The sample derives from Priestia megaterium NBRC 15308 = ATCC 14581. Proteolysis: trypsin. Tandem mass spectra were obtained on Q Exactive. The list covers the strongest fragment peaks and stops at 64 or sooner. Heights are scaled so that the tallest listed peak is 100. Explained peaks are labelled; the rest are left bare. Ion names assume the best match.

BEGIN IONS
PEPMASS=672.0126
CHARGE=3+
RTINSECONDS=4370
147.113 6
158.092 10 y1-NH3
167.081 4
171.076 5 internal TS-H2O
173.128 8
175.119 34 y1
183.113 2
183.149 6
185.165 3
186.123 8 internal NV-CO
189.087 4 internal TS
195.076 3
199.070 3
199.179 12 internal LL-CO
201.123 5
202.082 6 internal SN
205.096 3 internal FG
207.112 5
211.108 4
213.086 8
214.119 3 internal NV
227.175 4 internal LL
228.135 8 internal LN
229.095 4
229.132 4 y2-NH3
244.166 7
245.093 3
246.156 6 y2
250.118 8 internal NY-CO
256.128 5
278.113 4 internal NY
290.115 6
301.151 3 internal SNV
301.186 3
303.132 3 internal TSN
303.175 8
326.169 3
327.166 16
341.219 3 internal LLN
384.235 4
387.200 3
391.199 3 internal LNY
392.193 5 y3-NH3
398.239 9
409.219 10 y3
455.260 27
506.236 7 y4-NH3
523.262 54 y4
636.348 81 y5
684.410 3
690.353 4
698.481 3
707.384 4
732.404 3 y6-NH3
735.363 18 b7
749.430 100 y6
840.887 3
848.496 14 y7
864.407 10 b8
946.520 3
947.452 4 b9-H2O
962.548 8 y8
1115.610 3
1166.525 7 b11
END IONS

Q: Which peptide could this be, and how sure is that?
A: KSSEFGVETSNVLLNYAR (almost certain)

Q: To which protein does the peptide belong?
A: Dihydrolipoyl dehydrogenase (lpdA, A0A0B6AR67), residues 65 to 82.